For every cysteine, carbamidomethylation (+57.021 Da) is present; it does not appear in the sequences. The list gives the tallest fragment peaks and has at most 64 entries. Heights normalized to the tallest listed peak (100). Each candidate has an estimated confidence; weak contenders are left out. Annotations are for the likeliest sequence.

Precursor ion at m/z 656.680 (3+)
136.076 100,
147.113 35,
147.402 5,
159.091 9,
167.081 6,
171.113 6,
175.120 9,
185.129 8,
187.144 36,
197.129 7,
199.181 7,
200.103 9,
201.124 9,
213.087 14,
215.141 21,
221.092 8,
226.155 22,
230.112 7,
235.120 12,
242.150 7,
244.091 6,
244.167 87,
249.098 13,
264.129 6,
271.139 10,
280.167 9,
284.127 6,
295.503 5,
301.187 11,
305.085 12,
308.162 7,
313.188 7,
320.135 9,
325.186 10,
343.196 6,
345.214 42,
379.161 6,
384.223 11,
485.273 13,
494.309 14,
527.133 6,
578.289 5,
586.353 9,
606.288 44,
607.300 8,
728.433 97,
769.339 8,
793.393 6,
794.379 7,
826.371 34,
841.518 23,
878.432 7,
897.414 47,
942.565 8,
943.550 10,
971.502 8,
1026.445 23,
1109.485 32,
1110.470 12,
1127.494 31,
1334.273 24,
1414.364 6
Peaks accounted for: 136.076 is imm(Y), 147.113 is y1, 185.129 is int(IA), 187.144 is int(TI-CO), 197.129 is int(TI-H2O), 200.103 is int(AQ), 215.141 is int(TI), 221.092 is int(GY), 226.155 is y2-H2O, 242.150 is int(QL), 244.091 is int(DAG), 244.167 is y2, 271.139 is int(AAQ), 313.188 is int(AQL), 325.186 is int(QLT-H2O), 343.196 is int(QLT), 345.214 is y3, 384.223 is int(IAAQ), 578.289 is a6, 586.353 is y5, 606.288 is b6, 728.433 is y7, 769.339 is b7, 826.371 is b8, 841.518 is y8, 897.414 is b9, 942.565 is y9, 1026.445 is b10, 1109.485 is b11-H2O, 1110.470 is b11-NH3, 1127.494 is b11
Peptide: KADAGYYGAETIAAQLTPK
Confidence in the match: 99%
Modifications: none
Bonds covered: 11 of 18
Protein's organism: Sordaria macrospora
Observed mass: 1967.018 Da

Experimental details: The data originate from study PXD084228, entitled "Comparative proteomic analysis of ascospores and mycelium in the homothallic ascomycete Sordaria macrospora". Sample: Sordaria macrospora. Conditions of this sample: genotype: wild type; medium: SWG medium. The protease here was trypsin. Instrument: Q Exactive HF, HCD.